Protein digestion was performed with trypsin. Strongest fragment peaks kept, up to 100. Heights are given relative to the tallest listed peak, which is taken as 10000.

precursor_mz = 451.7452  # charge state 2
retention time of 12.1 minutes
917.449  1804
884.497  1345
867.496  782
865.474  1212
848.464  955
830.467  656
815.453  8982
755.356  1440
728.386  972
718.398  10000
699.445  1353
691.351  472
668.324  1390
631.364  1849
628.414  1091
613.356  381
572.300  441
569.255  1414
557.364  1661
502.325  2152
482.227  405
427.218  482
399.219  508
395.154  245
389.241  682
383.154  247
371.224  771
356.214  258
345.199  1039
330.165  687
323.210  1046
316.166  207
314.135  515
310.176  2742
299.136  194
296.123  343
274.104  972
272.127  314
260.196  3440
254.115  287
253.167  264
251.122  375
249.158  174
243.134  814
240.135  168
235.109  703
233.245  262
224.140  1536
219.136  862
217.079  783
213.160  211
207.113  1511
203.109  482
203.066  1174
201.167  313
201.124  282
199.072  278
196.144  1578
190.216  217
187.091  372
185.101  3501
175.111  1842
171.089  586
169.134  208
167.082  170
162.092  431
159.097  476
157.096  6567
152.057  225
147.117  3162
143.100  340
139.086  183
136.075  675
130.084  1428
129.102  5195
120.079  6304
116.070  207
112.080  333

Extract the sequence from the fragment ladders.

For precursor m/z 451.7452 and charge 2+: neutral mass 901.476 Da.

In the y series, reading runs from the C-terminus and begins at water plus a proton (19.018):
y2 260.196: +241.178 = a gap that could be K + L/I
y3 389.241: +129.045 = E
y4 502.325: +113.084 = L/I
y5 631.364: +129.039 = E
y6 718.398: +87.034 = S
y7 815.453: +97.055 = P
Subtracting the last y ion from MH+: 87.03 = S

These steps get as far as SPSELE{241.178}, leaving the gaps open. Any L could be I.

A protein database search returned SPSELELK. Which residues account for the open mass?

LK weighs 241.179, for the gap of 241.178.
The whole peptide comes to 901.476 Da, against 901.476 measured.

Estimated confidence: very high, 99%
Fragment matches:
129.102 y1-H2O
130.084 y1-NH3
157.096 a2
167.082 b2-H2O
254.115 b3-H2O
260.196 y2
272.127 b3
296.123 int(PSE-H2O)
314.135 int(PSE)
330.165 int(SEL)
371.224 y3-H2O
383.154 b4-H2O
389.241 y3
399.219 y7-H2O 2+
427.218 int(PSEL)
502.325 y4
613.356 y5-H2O
631.364 y5
718.398 y6
815.453 y7